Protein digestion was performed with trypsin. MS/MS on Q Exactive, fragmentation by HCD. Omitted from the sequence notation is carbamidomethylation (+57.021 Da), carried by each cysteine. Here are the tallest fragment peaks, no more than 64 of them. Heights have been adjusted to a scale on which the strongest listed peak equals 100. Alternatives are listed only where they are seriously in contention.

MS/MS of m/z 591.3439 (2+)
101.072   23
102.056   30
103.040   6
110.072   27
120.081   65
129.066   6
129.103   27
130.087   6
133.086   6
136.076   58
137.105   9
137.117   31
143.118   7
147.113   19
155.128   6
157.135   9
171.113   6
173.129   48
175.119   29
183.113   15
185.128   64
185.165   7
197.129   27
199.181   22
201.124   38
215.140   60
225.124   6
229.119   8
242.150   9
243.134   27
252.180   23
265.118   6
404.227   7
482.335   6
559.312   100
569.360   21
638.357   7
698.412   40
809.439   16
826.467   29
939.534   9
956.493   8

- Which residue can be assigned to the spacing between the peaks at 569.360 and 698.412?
  The difference is 129.052, which corresponds to glutamate (E), residue mass 129.043.

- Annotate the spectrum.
  185.128 [y1]; 482.335 [y4]; 569.360 [y5]; 698.412 [y6]; 826.467 [y7]; 939.534 [y8]; 243.134 [b2]; 809.439 [y7-17]; 225.124 [b2-18]; 102.056 [a1]; 215.140 [a2]; 101.072 [Q immonium]

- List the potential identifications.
  ELLQESALIR(+10)
Certainty: 0.99

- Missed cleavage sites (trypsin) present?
  None present.